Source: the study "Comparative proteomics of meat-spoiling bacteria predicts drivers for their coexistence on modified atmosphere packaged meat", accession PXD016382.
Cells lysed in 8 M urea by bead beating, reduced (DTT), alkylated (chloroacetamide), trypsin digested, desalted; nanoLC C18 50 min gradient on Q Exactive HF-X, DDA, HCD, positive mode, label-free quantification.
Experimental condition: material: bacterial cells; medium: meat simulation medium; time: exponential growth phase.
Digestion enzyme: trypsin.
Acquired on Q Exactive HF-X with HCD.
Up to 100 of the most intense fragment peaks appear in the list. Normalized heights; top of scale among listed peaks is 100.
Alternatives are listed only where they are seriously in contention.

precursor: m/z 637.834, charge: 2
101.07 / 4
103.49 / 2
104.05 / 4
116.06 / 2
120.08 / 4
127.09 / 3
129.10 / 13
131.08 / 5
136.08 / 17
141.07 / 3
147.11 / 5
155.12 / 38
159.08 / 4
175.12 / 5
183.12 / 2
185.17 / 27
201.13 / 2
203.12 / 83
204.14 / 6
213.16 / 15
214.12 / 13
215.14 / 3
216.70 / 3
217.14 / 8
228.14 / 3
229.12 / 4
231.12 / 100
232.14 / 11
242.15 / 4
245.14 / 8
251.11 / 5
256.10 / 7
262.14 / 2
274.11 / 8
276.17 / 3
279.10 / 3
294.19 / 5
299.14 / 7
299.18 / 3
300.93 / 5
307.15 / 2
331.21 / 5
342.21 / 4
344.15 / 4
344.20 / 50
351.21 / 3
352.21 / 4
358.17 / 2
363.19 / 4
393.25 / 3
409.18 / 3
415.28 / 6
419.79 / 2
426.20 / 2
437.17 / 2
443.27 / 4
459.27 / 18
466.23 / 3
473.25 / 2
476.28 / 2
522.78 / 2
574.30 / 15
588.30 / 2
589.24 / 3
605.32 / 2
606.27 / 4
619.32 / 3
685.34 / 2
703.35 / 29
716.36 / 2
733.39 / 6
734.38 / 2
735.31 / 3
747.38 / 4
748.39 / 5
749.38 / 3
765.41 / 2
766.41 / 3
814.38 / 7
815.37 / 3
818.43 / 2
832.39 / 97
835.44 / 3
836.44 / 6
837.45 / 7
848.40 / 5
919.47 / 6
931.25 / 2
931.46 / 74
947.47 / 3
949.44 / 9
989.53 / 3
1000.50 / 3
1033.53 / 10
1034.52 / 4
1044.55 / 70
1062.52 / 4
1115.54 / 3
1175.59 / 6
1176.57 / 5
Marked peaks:
175.12: y1
232.14: y2
331.21: y3
459.27: y4
574.30: y5
703.35: y6
832.39: y7
931.46: y8
466.23: y8²⁺
1044.55: y9
522.78: y9²⁺
1175.59: y10
588.30: y10²⁺
231.12: b2
344.20: b3
443.27: b4
685.34: y6-H2O
814.38: y7-H2O
815.37: y7-NH3
203.12: a2
415.28: a4
185.17: internal LV-CO
201.13: internal VE-CO
213.16: internal LV
217.14: internal ML-CO
228.14: internal QV
229.12: internal VE
245.14: internal ML
342.21: internal LVE
358.17: internal VEE
473.25: internal MLVE
101.07: immonium Q
104.05: immonium M
Candidate sequences:
#1 VMLVEEDQVGR [very high, 99%]
Molecular formula: C53H91N15O19S
Backbone bonds with an ion: 10 of 10
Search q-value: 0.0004
Protein: YwbE family protein (CKN69_01170, A0A4R9CMN8)
Taxon: Carnobacterium divergens
Observed mass: 1273.653 Da
Stretches of unproven order: none
Another precursor seems to contribute: AGINSVQELTDK/2 at m/z 637.84, with y1 147.11, b3 242.15, y2 262.14, y3 363.19, y4 476.28, y5 605.32, y6 733.39, y9 1033.53